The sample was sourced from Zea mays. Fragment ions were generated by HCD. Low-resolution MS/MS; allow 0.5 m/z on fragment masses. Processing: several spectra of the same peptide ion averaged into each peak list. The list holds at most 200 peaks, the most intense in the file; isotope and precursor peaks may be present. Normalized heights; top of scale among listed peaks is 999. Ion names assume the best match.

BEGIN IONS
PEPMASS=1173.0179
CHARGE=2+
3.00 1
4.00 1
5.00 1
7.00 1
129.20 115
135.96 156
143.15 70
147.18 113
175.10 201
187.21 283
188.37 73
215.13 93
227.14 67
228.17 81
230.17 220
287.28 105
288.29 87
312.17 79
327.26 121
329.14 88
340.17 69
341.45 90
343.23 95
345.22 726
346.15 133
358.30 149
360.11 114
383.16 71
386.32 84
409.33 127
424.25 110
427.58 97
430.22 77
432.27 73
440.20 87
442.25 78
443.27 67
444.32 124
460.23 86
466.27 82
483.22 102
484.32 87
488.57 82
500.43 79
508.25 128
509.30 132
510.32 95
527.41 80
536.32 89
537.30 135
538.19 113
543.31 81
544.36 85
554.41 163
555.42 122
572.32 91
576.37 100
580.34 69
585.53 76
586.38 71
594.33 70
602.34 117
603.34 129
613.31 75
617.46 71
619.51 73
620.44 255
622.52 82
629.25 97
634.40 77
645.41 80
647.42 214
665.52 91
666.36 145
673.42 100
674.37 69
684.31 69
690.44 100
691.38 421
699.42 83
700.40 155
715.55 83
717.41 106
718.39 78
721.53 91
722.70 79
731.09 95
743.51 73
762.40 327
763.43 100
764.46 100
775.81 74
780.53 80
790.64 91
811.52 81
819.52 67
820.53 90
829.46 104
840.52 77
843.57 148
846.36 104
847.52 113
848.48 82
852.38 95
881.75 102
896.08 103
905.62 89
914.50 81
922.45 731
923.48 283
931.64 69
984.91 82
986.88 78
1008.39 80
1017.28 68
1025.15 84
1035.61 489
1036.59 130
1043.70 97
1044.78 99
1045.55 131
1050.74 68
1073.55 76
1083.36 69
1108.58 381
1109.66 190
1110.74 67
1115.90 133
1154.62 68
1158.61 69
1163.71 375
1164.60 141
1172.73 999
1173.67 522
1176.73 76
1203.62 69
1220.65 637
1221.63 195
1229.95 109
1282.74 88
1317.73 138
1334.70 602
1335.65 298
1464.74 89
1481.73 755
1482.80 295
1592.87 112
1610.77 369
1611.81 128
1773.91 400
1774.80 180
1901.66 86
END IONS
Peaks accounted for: 175.10 y1+ +R, 288.29 y2+ +L, 345.22 y3+ +G, 460.23 y4+ +D, 620.44 y5+ +C(cam), 691.38 y6+ +A, 762.40 y7+ +A, 922.45 y8+ +C(cam), 1035.61 y9+ +L, 1163.71 y10+ +Q, 1220.65 y11+ +G, 1334.70 y12+ +N, 1481.73 y13+ +F, 1610.77 y14+ +E, 1773.91 y15+ +Y, 215.13 b2+ +TL, 329.14 b3+ +N, 444.32 b4+ +D, 572.32 b6+ +GA, 327.26 y3-H2O+, 603.34 y5-NH3+, 673.42 y6-H2O+, 1203.62 y11-NH3+, 1464.74 y13-NH3+, 312.17 b3-NH3+, 483.22 b5-H2O+, 554.41 b6-H2O+, 717.41 b7-H2O+, 846.36 b8-H2O+, 187.21 a2+, 544.36 a6+, 763.43 y7+ isotope, 923.48 y8+ isotope, 1036.59 y9+ isotope, 1221.63 y11+ isotope, 1335.65 y12+ isotope, 1482.80 y13+ isotope, 1611.81 y14+ isotope, 1774.80 y15+ isotope
Proposed peptide: TLNDGAYEFNGQLC(cam)AAC(cam)DGLR - secure, 99%
Modifications: carbamidomethylation on C14 and carbamidomethylation on C17 | Intensity explained: 45% | Order taken from the database: T1-L2, G5-A6